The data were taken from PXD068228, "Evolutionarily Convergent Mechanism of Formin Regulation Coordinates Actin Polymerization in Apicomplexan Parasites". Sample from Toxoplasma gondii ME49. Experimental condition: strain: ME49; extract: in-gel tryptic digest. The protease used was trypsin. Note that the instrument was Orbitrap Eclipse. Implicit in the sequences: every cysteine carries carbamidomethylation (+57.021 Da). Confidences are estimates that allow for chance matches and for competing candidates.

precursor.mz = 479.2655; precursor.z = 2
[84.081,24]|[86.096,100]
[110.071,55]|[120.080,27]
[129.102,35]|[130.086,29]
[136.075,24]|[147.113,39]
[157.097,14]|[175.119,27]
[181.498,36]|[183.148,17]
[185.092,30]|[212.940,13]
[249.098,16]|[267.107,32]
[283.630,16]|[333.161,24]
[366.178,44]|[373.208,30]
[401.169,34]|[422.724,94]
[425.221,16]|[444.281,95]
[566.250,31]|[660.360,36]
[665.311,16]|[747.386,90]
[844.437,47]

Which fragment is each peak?
y1 +K (147.113), y4 +PTV (444.281), y6 +TD (660.360), y7 +S (747.386), y8 +P (844.437), y8²⁺ (422.724), y1-H2O (129.102), y1-NH3 (130.086), a2 (183.148), int. PS-CO (157.097), int. PS (185.092), int. PSTD (401.169), Imm-K-NH3 (84.081), Imm-L/I (86.096)

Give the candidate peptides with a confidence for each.
LPSTDPTVK, almost certain

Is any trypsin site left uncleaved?
No missed cleavages.

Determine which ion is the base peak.
m/z 86.096: Imm-L/I, the immonium ion of leucine or isoleucine.

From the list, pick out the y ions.
y1, y4, y6, y7 and y8.